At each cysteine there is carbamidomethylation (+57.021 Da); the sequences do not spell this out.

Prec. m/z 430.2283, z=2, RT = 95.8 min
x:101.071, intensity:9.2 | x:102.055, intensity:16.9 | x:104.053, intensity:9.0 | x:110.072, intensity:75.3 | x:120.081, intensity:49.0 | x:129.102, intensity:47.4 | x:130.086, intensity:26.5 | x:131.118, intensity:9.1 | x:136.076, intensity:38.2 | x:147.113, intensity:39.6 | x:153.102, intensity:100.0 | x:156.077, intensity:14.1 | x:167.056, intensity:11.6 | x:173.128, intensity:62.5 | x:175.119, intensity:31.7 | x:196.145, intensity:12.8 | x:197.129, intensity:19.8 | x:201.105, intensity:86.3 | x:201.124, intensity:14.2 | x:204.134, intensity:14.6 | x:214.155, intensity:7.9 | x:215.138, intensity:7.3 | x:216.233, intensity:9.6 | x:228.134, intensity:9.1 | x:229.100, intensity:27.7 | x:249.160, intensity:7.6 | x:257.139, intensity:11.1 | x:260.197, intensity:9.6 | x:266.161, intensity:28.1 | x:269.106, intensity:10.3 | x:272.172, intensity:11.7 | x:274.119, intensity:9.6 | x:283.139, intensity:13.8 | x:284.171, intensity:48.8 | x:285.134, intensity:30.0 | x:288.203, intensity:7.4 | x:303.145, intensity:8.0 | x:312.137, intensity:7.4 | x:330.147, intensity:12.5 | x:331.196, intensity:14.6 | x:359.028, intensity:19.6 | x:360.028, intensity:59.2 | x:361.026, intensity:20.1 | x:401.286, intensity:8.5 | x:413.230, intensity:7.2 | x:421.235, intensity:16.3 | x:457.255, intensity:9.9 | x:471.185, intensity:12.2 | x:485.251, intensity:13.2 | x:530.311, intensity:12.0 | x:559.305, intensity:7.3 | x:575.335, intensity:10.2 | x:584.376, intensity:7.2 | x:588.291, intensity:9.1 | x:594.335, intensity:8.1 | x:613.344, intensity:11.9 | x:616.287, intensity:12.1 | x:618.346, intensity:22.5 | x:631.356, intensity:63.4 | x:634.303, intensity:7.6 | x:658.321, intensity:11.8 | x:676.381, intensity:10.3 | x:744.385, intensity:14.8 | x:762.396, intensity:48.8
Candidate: PMTVFHK (almost certain)
Molecular formula: C40H62N10O9S; Monoisotopic mass: 858.4422 Da; Error: -0.2 ppm; Share of listed intensity explained: 45%; Bond coverage: 5 of 6; Source protein: Prolyl endopeptidase-like (PREPL, Q4J6C6); Location: 457-463; Protein's organism: Homo sapiens; Cleavage: one end was not made by the enzyme
Identified fragments: [(104.053, "M immonium"), (110.072, "H immonium"), (120.081, "F immonium"), (129.102, "y1-H2O"), (130.086, "y1-NH3"), (147.113, "y1"), (201.105, "a2"), (229.100, "b2"), (266.161, "y2-H2O"), (284.171, "y2"), (312.137, "b3-H2O"), (330.147, "b3"), (413.230, "y3-H2O"), (485.251, "internal TVFH"), (530.311, "y4"), (613.344, "y5-H2O"), (631.356, "y5"), (744.385, "y6-H2O"), (762.396, "y6")]

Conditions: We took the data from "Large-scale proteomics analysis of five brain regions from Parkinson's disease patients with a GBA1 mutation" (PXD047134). The biological source of the sample is Homo sapiens. Recorded for this sample: material: brain tissue; clinical group: idiopathic Parkinson's disease. Digestion protease: trypsin. MS2 spectra: HCD, acquired on Q Exactive HF.